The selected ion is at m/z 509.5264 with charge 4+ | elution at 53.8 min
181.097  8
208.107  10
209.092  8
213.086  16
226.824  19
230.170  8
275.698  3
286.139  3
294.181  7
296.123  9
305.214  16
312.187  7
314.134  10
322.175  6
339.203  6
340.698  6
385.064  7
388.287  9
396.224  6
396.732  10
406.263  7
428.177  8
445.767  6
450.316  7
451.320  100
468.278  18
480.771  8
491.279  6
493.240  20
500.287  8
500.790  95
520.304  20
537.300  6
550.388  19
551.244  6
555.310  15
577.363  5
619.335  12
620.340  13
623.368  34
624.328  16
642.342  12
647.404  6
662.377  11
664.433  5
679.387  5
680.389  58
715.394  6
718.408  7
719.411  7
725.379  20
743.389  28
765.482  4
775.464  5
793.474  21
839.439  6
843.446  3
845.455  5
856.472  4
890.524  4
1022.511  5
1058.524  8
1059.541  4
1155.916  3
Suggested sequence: [TMTpro]-YSSTISDPDTNVK[TMTpro]
Probability correct: 0.99
Modifications: a TMTpro tag on the N-terminus and a TMTpro tag on K13 | Calculated monoisotopic mass: 2034.0766 Da | Mass error: -0.1 ppm | Cleavages seen: 10 of 12 | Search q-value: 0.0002 | Neutral mass: 2034.076 Da
Peak assignments: 451.320 is y1, 743.389 is b4, 725.379 is b4-H2O, 550.388 is y2, 468.278 is b1, 624.328 is b3-H2O, 305.214 is intact tag, 555.310 is b2, 642.342 is b3, 314.134 is internal PDT, 296.123 is internal PDT-H2O, 428.177 is internal PDTN, 1058.524 is b7, 480.771 is y6-NH3^2, 715.394 is a4, 537.300 is b2-H2O, 647.404 is y3-NH3, 664.433 is y3, 765.482 is y4, 856.472 is b5, 275.698 is y2^2

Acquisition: Proteins were digested with trypsin. These spectra were measured on Orbitrap Fusion Lumos.